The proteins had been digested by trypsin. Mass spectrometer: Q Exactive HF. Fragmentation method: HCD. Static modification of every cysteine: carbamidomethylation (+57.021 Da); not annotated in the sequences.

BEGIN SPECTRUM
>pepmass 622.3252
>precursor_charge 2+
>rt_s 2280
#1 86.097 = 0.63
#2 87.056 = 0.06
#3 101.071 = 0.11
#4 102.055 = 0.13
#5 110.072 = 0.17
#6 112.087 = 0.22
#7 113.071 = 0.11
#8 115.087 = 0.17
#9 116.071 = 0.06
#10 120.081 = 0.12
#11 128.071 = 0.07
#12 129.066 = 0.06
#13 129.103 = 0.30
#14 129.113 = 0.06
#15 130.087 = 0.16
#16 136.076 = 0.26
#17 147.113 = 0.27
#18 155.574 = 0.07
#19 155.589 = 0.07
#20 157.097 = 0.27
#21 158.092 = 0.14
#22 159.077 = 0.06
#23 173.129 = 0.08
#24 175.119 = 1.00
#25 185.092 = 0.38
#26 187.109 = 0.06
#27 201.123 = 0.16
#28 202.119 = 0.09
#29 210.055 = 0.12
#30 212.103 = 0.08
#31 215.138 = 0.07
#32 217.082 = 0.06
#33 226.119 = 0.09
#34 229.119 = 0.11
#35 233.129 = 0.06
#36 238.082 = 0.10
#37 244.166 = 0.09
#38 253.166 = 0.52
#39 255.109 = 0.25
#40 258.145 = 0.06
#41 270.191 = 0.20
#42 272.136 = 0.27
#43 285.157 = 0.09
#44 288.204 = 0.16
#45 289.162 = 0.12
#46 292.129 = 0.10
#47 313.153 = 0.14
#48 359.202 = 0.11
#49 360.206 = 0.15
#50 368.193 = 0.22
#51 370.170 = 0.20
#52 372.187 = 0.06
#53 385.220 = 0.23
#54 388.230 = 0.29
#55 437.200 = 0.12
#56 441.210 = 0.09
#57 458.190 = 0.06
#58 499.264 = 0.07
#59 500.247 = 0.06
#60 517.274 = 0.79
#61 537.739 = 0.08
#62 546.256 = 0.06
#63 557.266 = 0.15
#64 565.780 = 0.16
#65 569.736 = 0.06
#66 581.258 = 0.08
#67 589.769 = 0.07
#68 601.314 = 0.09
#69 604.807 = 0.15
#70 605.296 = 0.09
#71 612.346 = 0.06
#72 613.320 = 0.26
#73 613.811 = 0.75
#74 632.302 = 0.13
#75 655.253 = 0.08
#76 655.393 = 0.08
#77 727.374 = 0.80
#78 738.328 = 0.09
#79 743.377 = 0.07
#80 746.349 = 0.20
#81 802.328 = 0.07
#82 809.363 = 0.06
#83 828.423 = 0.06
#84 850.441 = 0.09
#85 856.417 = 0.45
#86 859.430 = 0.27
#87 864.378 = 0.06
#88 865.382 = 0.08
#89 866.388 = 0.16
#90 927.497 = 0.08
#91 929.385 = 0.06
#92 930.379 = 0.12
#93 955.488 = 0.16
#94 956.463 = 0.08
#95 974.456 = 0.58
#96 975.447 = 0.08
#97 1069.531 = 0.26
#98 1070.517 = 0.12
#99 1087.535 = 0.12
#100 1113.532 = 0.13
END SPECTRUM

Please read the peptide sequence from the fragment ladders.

Taking the precursor at m/z 622.3252 with its charge of 2+, we get a neutral mass of 1242.636 Da.

Stepping through the y ions from the C-terminus, beginning from water plus a proton (19.018):
y1 175.119: +156.101 = R
y2 289.162: +114.043 = N
y3 388.230: +99.068 = V
y4 517.274: +129.044 = E
y5 632.302: +115.028 = D
y6 746.349: +114.047 = N
y7 859.430: +113.081 = L/I
y8 974.456: +115.026 = D
The last y ion falls 269.19 short of MH+, which corresponds to a gap (could be L/I + R, in either order)

From a start of one proton (1.007), the b ions read from the N-terminal end:
b2 270.191: +269.184 = a gap (could be L/I + R, in either order)
b3 385.220: +115.029 = D
b5 612.346: +227.126 = a gap (could be A + R, or L/I + N, or Q + V, in either order)
b6 727.374: +115.028 = D
b7 856.417: +129.043 = E
b8 955.488: +99.071 = V
b9 1069.531: +114.043 = N
Taking water and the last b ion from MH+ leaves 156.10 = R

That gives [269.184 Da]DLNDEVNR; these steps do not settle the rest. Mass does not tell L from I, so L stands for either.

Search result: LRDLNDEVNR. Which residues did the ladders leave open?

269.184 = LR (calculated 269.185)
Peptide mass: 1242.632 Da (calculated).

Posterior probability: 0.99
Fragment assignments: 175.119 = y1; 727.374 = b6; 517.274 = y4; 613.811 = p-NH3++; 86.097 = imm(L/I); 974.456 = y8; 253.166 = b2-NH3; 856.417 = b7; 388.230 = y3; 272.136 = y2-NH3; 859.430 = y7; 613.320 = p-H2O++; 1069.531 = b9; 385.220 = b3; 112.087 = imm(R-NH3); 368.193 = b3-NH3; 270.191 = b2; 746.349 = y6; 955.488 = b8; 201.123 = int. DL-CO; 565.780 = y9++; 557.266 = y9-NH3++; 158.092 = y1-NH3; 1113.532 = y9-NH3; 102.055 = imm(E); 632.302 = y5; 289.162 = y2; 229.119 = int. DL; 927.497 = a8; 499.264 = y4-H2O; 129.113 = imm(R); 458.190 = int. DLND; 828.423 = a7; 500.247 = y4-NH3; 87.056 = imm(N); 612.346 = b5